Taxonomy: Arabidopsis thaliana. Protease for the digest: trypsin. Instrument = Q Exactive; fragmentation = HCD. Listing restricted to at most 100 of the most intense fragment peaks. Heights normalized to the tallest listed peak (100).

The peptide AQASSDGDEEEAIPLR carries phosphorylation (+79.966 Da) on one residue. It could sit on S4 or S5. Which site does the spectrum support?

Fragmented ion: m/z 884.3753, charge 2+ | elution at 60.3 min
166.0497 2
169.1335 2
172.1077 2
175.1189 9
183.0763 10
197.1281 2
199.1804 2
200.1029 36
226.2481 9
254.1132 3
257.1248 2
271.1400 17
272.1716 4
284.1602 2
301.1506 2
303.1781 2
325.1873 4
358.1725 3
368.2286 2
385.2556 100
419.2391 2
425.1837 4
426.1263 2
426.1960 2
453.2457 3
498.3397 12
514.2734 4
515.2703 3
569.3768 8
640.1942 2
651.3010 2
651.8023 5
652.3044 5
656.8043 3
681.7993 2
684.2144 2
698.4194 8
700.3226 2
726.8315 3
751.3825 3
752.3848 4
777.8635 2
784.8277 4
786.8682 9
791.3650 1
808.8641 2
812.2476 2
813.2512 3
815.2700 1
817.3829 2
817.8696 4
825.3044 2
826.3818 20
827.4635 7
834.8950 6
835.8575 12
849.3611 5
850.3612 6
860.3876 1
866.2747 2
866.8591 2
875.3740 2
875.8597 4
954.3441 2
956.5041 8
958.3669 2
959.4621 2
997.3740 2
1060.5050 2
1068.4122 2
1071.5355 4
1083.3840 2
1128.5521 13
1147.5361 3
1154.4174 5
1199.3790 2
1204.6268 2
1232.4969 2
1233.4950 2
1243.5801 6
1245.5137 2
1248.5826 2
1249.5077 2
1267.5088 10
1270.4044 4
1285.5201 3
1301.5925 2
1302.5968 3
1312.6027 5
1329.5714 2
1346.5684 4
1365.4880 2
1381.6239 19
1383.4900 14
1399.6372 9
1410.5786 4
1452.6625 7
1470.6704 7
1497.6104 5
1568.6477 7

S5 is the site: AQASS[Phospho]DGDEEEAIPLR. The observation of b4 at 358.1725 and y12 at 1410.5786 is consistent with S5 and inconsistent with S4.

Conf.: 0.99
Annotated peaks: 172.11 (a2), 175.12 (y1), 183.08 (b2-17), 200.10 (b2), 254.11 (b3-17), 271.14 (b3), 358.17 (b4), 368.23 (y3-17), 385.26 (y3), 498.34 (y4), 569.38 (y5), 640.19 (b6), 656.80 (y12-98(2+)), 698.42 (y6), 700.32 (y13-98(2+)), 784.83 (y14(2+)), 812.25 (b8), 827.46 (y7), 875.37 (precursor-18(2+)), 875.86 (precursor-17(2+)), 956.50 (y8), 1071.54 (y9), 1128.55 (y10), 1199.38 (b11), 1243.58 (y11), 1270.40 (b12), 1285.52 (b13-98), 1312.60 (y12-98), 1365.49 (b13-18), 1383.49 (b13), 1399.64 (y13-98), 1410.58 (y12), 1470.67 (y14-98), 1497.61 (y13), 1568.65 (y14)